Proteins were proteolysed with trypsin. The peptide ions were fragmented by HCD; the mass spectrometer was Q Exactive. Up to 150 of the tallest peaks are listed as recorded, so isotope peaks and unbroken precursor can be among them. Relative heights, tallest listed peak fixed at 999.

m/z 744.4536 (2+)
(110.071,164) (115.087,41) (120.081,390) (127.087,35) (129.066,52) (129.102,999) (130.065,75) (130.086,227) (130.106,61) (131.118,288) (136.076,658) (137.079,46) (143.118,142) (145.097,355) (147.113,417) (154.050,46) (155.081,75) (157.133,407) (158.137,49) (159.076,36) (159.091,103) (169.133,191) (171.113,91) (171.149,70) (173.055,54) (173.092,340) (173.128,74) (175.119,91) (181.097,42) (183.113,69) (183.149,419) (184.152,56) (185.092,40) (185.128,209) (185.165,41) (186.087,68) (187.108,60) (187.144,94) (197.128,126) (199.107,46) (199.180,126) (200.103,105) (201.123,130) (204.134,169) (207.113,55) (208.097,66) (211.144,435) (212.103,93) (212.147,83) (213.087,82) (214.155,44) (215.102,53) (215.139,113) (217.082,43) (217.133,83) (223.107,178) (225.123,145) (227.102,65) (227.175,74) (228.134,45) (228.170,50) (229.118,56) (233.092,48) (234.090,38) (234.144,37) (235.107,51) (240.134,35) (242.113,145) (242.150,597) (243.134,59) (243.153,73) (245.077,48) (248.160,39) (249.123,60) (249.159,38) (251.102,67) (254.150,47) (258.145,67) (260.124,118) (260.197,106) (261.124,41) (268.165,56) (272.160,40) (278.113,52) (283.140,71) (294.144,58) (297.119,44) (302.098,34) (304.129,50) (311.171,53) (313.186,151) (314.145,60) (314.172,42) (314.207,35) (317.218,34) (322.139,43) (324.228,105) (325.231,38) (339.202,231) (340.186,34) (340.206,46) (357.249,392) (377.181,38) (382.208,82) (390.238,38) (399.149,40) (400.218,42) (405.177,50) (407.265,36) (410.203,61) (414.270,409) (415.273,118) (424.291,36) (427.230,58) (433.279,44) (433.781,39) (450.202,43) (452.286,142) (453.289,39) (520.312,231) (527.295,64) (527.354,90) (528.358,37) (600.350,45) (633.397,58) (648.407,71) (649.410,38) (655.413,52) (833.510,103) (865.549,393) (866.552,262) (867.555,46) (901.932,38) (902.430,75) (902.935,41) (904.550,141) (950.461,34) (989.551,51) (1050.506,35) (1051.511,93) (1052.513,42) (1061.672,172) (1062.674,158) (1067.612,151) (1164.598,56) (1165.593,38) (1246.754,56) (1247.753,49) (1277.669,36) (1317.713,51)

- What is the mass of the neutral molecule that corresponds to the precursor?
  A neutral mass of 1486.893 Da follows from (m/z − 1.00728) × 2.

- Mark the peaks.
  147.113 = y1; 204.134 = y2; 317.218 = y3; 414.270 = y4; 527.354 = y5; 655.413 = y6; 865.549 = y8; 433.279 = y8²⁺; 1061.672 = y10; 1246.754 = y12; 242.150 = b2; 313.186 = b3; 427.230 = b4; 129.102 = y1-H2O; 130.086 = y1-NH3; 187.108 = y2-NH3; 225.123 = b2-NH3; 410.203 = b4-NH3; 214.155 = a2; 268.165 = int(PIG); 283.140 = int(ANP); 311.171 = int(NPV); 314.145 = int(QAN); 324.228 = int(LPI); 339.202 = int(PIQ); 382.208 = int(ANPV); 407.265 = int(PVPI); 452.286 = int(PIQL); 648.407 = int(PVPIQL); 130.106 = y1-H2O+i; 243.153 = b2+i; 325.231 = int(LPI)+i; 340.206 = int(PIQ)+i; 415.273 = y4+i; 433.781 = y8²⁺+i; 453.289 = int(PIQL)+i; 528.358 = y5+i; 649.410 = int(PVPIQL)+i; 866.552 = y8+i; 867.555 = y8+2i; 1062.674 = y10+i; 1247.753 = y12+i

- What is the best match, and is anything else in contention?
  LQANPVPIQLPIGK 99%

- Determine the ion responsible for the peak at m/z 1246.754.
  The ion y12 accounts for m/z 1246.754: the last 12 residues (ANPVPIQLPIGK), charge 1+.